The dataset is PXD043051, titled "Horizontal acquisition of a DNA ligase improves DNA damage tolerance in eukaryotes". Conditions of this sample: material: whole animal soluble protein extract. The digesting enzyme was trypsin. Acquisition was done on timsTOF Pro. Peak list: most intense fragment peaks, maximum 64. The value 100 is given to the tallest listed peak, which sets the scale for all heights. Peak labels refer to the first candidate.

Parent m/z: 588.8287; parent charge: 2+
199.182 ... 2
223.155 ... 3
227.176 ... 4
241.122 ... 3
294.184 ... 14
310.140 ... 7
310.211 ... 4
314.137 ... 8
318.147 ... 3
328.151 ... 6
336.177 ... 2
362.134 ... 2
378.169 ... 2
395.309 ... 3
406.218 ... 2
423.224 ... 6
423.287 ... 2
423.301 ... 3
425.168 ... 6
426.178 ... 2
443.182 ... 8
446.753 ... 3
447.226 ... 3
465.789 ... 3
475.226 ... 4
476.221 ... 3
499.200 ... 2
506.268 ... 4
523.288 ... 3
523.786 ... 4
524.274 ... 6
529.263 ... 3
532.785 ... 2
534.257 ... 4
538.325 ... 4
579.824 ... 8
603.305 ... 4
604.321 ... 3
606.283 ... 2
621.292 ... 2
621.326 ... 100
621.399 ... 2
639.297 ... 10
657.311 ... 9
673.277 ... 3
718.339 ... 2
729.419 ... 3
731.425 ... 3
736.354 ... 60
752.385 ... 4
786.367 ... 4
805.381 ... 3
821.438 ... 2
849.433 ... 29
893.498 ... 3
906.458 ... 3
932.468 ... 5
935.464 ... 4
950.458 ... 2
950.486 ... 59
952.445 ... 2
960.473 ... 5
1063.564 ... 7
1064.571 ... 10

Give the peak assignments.
294.184: y2 +FK, 423.224: y3 +E, 524.274: y4 +T, 621.326: y5 +P, 736.354: y6 +D, 849.433: y7 +I, 950.486: y8 +T, 1063.564: y9 +L, 227.176: b2 +LL, 718.339: y6-H2O, 932.468: y8-H2O, 523.288: y9-H2O(2+), 310.211: b3-H2O, 423.301: b4-H2O, 538.325: b5-H2O, 199.182: a2, 579.824: p-H2O(2+), 310.140: int. PTE-H2O, 314.137: int. DPT, 328.151: int. PTE, 378.169: int. TEF, 443.182: int. DPTE

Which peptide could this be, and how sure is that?
  LLTIDPTEFK (firm)

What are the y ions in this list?
y2, y3, y4, y5, y6, y7, y8 and y9.

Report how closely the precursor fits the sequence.
The error is -0.8 ppm relative to the theoretical m/z of 588.8292.